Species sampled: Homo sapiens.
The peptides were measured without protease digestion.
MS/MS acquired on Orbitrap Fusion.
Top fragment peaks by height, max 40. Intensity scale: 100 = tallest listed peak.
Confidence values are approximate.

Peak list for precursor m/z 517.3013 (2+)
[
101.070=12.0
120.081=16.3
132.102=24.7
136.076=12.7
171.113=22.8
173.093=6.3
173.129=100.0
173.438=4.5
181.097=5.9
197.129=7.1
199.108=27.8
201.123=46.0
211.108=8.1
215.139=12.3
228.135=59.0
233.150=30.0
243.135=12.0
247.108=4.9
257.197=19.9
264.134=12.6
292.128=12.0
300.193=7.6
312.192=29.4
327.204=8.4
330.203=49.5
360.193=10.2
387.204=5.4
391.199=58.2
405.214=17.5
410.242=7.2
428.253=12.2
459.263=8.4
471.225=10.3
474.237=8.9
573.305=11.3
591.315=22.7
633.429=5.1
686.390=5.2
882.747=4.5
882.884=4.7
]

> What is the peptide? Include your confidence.
* TVVQYLPTL | secure

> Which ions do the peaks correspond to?
imm(Q) = 101.070, y1+ = 132.102, imm(Y) = 136.076, PT-CO internal = 171.113, a2+ = 173.129, PT-H2O internal = 181.097, PT internal = 199.108, b2+ = 201.123, y2-H2O+ = 215.139, VQ internal = 228.135, y2+ = 233.150, QY-CO internal = 264.134, QY internal = 292.128, b3+ = 300.193, y3-H2O+ = 312.192, VVQ internal = 327.204, y3+ = 330.203, VQY internal = 391.199, QYL internal = 405.214, b4-H2O+ = 410.242, b4+ = 428.253, b5-H2O+ = 573.305, b5+ = 591.315, b6-H2O+ = 686.390